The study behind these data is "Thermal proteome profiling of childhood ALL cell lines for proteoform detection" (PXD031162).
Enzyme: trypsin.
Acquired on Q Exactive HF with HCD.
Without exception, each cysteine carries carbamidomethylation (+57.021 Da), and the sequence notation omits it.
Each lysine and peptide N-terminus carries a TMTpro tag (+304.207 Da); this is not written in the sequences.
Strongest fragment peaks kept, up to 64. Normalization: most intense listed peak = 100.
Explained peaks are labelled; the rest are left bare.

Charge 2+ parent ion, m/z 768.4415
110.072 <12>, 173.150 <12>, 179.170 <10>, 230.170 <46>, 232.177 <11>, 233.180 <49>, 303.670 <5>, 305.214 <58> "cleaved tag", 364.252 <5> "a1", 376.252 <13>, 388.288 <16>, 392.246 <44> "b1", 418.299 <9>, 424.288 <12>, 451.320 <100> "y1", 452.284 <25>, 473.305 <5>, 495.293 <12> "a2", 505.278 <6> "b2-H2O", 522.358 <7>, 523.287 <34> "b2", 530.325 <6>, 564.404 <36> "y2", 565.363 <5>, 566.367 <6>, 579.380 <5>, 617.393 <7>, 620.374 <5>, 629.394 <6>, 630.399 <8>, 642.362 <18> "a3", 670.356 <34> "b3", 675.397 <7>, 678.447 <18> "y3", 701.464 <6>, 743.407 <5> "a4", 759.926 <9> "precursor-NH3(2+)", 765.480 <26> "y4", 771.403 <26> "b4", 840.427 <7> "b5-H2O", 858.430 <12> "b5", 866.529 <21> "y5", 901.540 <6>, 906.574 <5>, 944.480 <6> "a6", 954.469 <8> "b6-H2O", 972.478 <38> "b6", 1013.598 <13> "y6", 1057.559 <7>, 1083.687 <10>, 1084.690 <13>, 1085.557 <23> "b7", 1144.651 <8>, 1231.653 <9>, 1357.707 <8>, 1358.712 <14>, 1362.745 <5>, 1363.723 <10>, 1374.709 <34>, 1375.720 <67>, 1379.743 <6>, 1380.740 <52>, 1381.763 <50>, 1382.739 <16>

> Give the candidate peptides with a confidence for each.
* SMFTSNLK [99%]

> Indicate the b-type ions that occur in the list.
b1, b2, b3, b4, b5, b6 and b7.

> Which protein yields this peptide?
Kelch repeat and BTB domain-containing protein 4 (KBTBD4, Q9NVX7), residues 88 to 95.